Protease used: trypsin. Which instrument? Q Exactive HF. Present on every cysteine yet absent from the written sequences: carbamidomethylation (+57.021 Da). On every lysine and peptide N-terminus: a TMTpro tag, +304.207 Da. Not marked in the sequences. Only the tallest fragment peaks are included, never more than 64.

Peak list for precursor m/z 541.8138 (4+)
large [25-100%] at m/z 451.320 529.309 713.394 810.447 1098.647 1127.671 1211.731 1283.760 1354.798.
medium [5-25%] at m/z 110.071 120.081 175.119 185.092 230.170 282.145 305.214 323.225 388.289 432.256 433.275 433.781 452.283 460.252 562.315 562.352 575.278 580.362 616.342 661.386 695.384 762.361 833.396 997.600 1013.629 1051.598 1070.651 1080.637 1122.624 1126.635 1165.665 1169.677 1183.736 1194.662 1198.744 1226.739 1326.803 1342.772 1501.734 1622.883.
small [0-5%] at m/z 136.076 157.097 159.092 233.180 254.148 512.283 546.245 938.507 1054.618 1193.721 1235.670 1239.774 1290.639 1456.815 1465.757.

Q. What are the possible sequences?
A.
1. KEFGGVGAPPSPGVTR [near certain]

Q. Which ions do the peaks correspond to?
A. immonium F (120.081) | int. GV (157.097) | y1 (175.119) | int. PS (185.092) | int. PGV (254.148) | int. PPS (282.145) | cleaved tag (305.214) | y4 (432.256) | b2 2+ (433.781) | y5-NH3 (512.283) | y5 (529.309) | y6 (616.342) | y7-H2O (695.384) | y7 (713.394) | y8 (810.447) | y10 (938.507) | b3 (1013.629) | b4 (1070.651) | b5 (1127.671) | a6 (1198.744) | b6 (1226.739) | b7 (1283.760) | a8 (1326.803) | b8 (1354.798)

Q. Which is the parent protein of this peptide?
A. Synaptojanin-1 (Synj1, Q62910), residues 1137 to 1152.

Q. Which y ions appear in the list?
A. y1, y4, y5, y6, y7, y8 and y10.

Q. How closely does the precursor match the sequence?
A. By calculation the m/z is 541.8147, which means an error of -1.7 ppm.